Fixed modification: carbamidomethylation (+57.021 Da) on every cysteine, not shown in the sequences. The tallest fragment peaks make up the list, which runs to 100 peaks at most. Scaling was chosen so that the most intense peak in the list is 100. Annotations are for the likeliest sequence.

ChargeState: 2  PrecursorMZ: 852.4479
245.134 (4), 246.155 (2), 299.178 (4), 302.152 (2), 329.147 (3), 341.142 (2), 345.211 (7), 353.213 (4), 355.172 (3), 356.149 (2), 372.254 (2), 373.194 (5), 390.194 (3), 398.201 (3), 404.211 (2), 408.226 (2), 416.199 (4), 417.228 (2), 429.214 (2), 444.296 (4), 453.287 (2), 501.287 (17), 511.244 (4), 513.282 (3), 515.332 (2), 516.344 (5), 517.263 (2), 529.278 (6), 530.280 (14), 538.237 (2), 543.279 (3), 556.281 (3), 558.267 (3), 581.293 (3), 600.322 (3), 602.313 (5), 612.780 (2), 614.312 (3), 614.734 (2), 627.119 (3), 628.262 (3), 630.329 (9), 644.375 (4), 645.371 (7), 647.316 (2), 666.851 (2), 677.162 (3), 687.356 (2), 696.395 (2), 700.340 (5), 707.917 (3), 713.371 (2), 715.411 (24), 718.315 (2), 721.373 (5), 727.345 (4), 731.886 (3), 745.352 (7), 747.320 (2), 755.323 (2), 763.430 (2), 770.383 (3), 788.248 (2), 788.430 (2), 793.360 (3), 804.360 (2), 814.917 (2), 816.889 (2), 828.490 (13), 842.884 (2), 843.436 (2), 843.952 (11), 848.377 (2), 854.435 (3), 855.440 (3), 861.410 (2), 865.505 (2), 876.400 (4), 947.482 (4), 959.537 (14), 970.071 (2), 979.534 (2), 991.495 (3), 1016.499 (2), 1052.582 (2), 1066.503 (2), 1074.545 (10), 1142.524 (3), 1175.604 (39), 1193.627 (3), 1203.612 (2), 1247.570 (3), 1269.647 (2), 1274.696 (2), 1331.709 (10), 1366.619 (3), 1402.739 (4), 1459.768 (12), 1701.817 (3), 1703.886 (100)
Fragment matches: b2 245.13, y2 246.16, b3 302.15, b4 373.19, y4 444.30, a6 501.29, y5 515.33, b6 529.28, b7 630.33, y6 644.38, y7 715.41, y15-H2O²⁺ 721.37, b8-H2O 727.35, b8 745.35, y8 828.49, p-H2O²⁺ 843.44, b9 876.40, y9 959.54, y10 1074.55, y11 1175.60, y12 1274.70, y13 1331.71, y14 1402.74, y15 1459.77, p 1703.89
Interpretation: MIGAGVTDMIAEAVVAR, probability 0.99
Elemental formula: C72H126N20O23S2; Calculated mass: 1702.8746 Da; Precursor error: +3.9 ppm; Explained intensity: 58%; Cleavages seen: 13 of 16; Observed mass: 1702.881 Da

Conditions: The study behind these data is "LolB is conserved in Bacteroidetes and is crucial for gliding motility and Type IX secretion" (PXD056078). Sample: Flavobacterium johnsoniae. The protease here was trypsin. Acquisition instrument: timsTOF Pro.